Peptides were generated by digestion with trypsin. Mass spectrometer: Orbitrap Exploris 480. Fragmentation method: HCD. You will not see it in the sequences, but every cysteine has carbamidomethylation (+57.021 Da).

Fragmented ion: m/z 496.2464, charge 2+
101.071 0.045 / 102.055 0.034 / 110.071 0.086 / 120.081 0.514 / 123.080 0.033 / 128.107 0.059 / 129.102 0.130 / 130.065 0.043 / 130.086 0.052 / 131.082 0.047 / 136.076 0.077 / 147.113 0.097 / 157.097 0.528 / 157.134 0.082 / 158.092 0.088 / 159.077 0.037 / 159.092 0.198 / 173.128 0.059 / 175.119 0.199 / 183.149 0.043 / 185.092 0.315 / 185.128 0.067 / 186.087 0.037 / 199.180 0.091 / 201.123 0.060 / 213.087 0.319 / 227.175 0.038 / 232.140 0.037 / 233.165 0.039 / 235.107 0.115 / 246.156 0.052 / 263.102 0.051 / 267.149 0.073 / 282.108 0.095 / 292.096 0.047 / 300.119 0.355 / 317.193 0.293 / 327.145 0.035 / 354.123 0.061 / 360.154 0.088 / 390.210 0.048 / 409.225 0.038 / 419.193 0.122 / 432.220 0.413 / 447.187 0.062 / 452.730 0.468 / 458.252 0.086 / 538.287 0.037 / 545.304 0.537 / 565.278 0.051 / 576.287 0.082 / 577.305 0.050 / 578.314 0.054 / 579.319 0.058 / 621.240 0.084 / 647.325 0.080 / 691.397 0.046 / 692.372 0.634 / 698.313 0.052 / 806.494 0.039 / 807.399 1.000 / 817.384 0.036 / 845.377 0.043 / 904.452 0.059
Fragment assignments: y1 175.12 | y2 246.16 | y3 317.19 | y4 432.22 | y5 545.30 | y6 692.37 | y7 807.40 | y8 904.45 | y8++ 452.73 | b2 185.09 | b3 300.12 | b4 447.19 | y1-NH3 158.09 | b3-H2O 282.11 | a2 157.10 | a4 419.19 | PD internal 213.09 | DF-CO internal 235.11 | DF internal 263.10 | PDF internal 360.15 | imm(F) 120.08
Top candidate: SPDFLDAAR - confident, 99%
Chemical formula: C43H66N12O15 | Share of listed intensity explained: 71% | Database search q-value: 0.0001 | From protein: Lipid/polyisoprenoid-binding YceI-like domain-containing protein (C0Q91_23005, A0A126Y9Q5) | Species: Streptomyces albidoflavus | Residues the ladder does not order: none